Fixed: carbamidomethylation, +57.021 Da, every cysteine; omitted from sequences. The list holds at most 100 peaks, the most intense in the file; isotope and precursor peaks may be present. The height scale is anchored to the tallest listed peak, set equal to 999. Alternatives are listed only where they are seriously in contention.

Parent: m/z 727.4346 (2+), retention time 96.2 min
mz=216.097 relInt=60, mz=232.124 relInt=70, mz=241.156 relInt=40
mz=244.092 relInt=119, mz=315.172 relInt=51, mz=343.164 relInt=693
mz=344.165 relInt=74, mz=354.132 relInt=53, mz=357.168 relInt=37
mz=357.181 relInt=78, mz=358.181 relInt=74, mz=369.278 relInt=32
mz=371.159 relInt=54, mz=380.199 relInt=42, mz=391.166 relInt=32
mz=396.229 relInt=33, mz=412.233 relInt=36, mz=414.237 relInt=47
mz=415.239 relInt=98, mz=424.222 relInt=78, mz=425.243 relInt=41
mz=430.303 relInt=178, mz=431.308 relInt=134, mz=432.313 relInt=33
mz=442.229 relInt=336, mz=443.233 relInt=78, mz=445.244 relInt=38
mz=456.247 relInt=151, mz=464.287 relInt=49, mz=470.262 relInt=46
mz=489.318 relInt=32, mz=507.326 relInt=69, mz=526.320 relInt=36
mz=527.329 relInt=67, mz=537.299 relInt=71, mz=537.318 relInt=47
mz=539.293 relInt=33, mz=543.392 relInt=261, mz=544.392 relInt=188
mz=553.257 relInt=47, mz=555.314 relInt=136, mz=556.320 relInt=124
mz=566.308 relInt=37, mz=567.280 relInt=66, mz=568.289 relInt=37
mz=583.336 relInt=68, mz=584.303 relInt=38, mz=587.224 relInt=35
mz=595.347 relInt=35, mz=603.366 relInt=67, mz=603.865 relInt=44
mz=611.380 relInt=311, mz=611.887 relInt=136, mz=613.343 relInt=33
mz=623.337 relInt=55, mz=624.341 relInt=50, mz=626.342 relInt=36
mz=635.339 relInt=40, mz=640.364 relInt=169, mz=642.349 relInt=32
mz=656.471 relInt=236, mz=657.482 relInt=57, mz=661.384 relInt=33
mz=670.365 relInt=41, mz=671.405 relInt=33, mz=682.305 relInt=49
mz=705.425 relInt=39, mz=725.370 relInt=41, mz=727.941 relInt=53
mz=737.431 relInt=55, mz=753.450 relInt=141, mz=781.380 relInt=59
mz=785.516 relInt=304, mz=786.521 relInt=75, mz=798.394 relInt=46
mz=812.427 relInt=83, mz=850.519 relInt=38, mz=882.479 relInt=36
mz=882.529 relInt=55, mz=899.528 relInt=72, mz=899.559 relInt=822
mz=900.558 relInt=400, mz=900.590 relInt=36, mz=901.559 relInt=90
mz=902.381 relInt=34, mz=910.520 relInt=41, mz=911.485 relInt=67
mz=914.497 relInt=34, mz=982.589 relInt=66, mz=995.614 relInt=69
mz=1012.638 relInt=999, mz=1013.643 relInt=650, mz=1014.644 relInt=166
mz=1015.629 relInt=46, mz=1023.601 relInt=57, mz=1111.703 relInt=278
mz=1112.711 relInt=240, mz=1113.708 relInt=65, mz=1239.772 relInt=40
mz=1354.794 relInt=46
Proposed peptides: {"VDQVLNEIIGLLK": "almost certain, 99%"}
Formula: C66H116N16O20
Precursor error: -0.4 ppm
Share of listed intensity explained: 70%
Bond coverage: 9 of 12
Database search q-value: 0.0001
Precursor neutral mass: 1452.855 Da
Order taken from the database: G10-K13
Identified fragments:
430.30 → y(4)
543.39 → y(5)
656.47 → y(6)
785.52 → y(7)
899.56 → y(8)
1012.64 → y(9)
1111.70 → y(10)
1239.77 → y(11)
1354.79 → y(12)
343.16 → b(3)
442.23 → b(4)
555.31 → b(5)
798.39 → b(7)
911.49 → b(8)
882.53 → y(8)-NH3
995.61 → y(9)-NH3
611.38 → y(11)-H2O++
424.22 → b(4)-H2O
537.30 → b(5)-H2O
781.38 → b(7)-NH3
315.17 → a(3)
414.24 → a(4)
216.10 → internal DQ-CO
244.09 → internal DQ
456.25 → internal DQVL
470.26 → internal LNEI
344.17 → b(3) iso1
443.23 → b(4) iso1
544.39 → y(5) iso1
611.89 → y(11)-H2O++ iso1
786.52 → y(7) iso1
900.56 → y(8) iso1
901.56 → y(8) iso2
1013.64 → y(9) iso1
1014.64 → y(9) iso2
1112.71 → y(10) iso1
1113.71 → y(10) iso2

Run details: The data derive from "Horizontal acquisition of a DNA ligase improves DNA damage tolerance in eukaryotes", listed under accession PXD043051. Species: Adineta vaga. Sample details: material: whole animal soluble protein extract. The peptides come from proteins digested with trypsin. The mass spectrometer used for acquisition was timsTOF Pro.